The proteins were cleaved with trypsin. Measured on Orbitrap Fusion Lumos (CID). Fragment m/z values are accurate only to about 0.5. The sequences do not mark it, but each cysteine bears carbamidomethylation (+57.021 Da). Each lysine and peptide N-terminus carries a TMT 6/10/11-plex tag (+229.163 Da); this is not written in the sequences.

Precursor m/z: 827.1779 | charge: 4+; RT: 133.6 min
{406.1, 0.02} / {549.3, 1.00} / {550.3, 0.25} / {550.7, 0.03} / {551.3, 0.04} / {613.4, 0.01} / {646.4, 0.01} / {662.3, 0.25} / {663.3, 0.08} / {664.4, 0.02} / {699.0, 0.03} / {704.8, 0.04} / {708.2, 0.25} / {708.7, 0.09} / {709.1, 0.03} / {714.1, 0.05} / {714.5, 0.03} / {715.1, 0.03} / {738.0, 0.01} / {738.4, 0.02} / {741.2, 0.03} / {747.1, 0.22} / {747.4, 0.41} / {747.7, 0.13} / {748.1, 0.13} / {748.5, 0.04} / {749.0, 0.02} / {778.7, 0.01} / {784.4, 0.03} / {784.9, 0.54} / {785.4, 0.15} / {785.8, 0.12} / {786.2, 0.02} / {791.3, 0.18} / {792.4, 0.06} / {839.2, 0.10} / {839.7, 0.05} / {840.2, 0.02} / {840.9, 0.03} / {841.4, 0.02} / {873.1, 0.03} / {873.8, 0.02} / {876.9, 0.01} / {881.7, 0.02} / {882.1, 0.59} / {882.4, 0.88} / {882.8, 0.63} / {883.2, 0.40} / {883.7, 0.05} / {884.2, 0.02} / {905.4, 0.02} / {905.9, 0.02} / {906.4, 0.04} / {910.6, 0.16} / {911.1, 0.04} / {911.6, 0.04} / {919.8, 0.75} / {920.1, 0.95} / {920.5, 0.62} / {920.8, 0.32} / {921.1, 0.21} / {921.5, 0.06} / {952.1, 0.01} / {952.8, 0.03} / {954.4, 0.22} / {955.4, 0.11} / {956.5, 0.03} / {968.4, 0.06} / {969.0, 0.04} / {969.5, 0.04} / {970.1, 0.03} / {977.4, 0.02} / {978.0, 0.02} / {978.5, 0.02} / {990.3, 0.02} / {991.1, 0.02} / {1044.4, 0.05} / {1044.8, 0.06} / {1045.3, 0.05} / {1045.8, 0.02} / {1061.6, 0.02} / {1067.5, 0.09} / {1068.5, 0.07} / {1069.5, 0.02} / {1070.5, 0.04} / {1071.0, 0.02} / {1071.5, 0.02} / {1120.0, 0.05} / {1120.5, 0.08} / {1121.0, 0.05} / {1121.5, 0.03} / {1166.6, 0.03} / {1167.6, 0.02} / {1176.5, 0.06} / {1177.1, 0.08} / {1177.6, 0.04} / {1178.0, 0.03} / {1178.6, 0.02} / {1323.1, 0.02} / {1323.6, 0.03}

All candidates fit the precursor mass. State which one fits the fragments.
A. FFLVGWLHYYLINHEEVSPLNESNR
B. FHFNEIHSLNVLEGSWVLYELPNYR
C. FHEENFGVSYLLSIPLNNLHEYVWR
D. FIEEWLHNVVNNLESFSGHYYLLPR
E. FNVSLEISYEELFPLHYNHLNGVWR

B - FHFNEIHSLNVLEGSWVLYELPNYR. The number of matched b and y ions is 4 for A, 25 for B, 3 for C, 13 for D and 11 for E.

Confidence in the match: 99%
Peak assignments: y4 549.3 | y5 662.3 | y6 791.3 | y7 954.4 | y8 1067.5 | y9 1166.6 | y15++ 919.8 | y22+++ 882.8 | b13++ 905.4 | b16++ 1070.5 | b17++ 1120.5 | b17+++ 747.1 | b19+++ 839.2 | b20+++ 882.1 | y15-H2O++ 910.6 | b18+++ or b11++ 784.9 | y4 13C 550.3 | y5 13C 663.3 | y6 13C 792.4 | y7 13C 955.4 | y8 13C 1068.5 | y9 13C 1167.6